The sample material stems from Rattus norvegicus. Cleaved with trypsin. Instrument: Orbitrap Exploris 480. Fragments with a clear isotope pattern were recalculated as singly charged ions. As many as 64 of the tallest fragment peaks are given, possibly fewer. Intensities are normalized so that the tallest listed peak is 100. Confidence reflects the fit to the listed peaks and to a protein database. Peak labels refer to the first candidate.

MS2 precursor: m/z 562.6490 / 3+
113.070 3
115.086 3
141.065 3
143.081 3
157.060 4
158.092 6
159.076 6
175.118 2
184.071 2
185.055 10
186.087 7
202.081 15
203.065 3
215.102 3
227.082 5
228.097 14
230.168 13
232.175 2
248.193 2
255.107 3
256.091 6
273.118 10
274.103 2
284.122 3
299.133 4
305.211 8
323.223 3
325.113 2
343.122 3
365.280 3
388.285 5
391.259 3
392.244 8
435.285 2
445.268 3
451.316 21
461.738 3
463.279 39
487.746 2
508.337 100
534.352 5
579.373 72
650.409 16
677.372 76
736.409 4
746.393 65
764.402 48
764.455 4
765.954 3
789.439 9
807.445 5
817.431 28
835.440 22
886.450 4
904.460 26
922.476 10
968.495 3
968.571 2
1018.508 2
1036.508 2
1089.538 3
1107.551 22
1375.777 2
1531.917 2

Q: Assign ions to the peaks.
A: [(451.316, "y1 +K(tmtpro)"), (579.373, "y2 +Q"), (764.455, "y4 +GQ"), (807.445, "b4"), (922.476, "b5 +D"), (461.738, "b5 2+"), (1107.551, "b7 +GQ"), (789.439, "b4-H2O"), (904.460, "b5-H2O"), (1089.538, "b7-H2O"), (305.211, "tag ion")]

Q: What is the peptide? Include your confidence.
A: WMGK(tmtpro)DGQQK(tmtpro) 90%

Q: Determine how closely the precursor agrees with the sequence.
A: The theoretical m/z is 562.6478, which gives an error of +2.1 ppm.

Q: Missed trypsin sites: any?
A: The chain stayed uncut after K4, which makes 1.